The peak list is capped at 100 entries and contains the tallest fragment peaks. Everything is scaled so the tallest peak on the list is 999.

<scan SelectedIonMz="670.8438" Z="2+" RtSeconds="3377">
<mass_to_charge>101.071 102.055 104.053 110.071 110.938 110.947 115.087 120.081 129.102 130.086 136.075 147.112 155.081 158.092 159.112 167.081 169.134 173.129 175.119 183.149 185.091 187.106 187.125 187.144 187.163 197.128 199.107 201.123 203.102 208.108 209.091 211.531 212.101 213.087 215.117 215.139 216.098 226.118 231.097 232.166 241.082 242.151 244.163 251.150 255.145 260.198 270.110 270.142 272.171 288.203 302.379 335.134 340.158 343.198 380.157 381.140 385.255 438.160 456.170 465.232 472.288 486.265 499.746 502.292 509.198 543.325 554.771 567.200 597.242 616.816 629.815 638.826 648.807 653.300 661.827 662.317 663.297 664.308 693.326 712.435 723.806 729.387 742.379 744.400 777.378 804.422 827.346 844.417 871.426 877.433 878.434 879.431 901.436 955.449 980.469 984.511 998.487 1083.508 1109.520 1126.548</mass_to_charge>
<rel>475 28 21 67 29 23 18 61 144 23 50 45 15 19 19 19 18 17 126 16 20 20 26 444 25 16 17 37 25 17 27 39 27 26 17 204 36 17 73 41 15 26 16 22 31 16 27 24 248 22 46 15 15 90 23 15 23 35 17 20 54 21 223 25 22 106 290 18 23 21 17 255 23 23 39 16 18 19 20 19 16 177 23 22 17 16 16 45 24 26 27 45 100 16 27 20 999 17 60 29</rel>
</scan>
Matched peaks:
998.487 → y10
101.071 → Imm-Q
187.144 → a2
554.771 → y11-H2O^2
272.171 → y2
499.746 → y10^2
215.139 → b2
729.387 → y7
175.119 → y1
543.325 → y5
901.436 → y9
343.198 → b3
1109.520 → y11-NH3
472.288 → y4
844.417 → y8
201.123 → int(SI)
255.145 → y2-NH3
1126.548 → y11
102.055 → Imm-E
270.110 → int(PGD)
242.151 → int(LQ)
385.255 → y3
158.092 → y1-NH3
173.129 → int(SI-CO)
226.118 → int(QP)
456.170 → int(PGDGE)
197.128 → b2-H2O
155.081 → int(PG)
Putative peptide: TLQPGDGEASIPR [99%]
Formula: C56H93N17O21
Precursor mass error: -0.1 ppm
Bond coverage: 10 of 12
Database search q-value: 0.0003
Protein match: Multiple epidermal growth factor-like domains protein 8 (Megf8, P60882)
Residues: 1885-1897
Order taken from the database: T1-L2, G7-E8

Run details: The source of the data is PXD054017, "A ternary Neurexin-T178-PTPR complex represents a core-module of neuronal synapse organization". The study's record names Mus musculus and Rattus norvegicus. Conditions of this sample: material: brain membrane fraction; treatment: none (input membranes); method: Q Exactive HF-X, HCD top25. The digestion used trypsin. Precursor fragmentation: HCD.